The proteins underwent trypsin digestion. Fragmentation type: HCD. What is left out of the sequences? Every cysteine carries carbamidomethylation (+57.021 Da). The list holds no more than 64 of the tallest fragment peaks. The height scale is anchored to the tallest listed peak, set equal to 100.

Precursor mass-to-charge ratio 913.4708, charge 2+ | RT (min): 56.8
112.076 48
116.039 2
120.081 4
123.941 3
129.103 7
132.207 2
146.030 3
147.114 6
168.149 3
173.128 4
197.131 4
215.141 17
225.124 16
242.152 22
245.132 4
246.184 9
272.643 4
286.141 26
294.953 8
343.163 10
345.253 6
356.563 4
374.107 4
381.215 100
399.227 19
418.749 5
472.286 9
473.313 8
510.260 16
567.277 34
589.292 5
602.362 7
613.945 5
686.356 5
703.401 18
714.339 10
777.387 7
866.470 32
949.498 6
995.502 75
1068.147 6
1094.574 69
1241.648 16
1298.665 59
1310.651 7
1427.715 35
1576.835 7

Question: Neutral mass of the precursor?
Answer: Taking the proton mass 1.00728 off the m/z and then multiplying by 2 gives 1824.927 Da.

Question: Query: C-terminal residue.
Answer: Lysine, symbol K.

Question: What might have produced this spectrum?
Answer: ELREGFVEYTEQVVK
Assignment confidence: 99%

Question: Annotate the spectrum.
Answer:
* 147.114 = y1
* 246.184 = y2
* 345.253 = y3
* 473.313 = y4
* 602.362 = y5
* 703.401 = y6
* 866.470 = y7
* 995.502 = y8
* 1094.574 = y9
* 1241.648 = y10
* 1298.665 = y11
* 1427.715 = y12
* 129.103 = y1-H2O
* 225.124 = b2-H2O
* 510.260 = b4-H2O
* 215.141 = a2
* 120.081 = immonium F

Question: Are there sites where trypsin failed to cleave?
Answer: Count: 1. Location: after R3.

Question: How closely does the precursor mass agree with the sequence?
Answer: The error is +0.7 ppm, given a calculated m/z of 913.4702.

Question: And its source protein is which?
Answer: Ran-binding protein 6 (RANBP6, O60518), residues 699 to 713.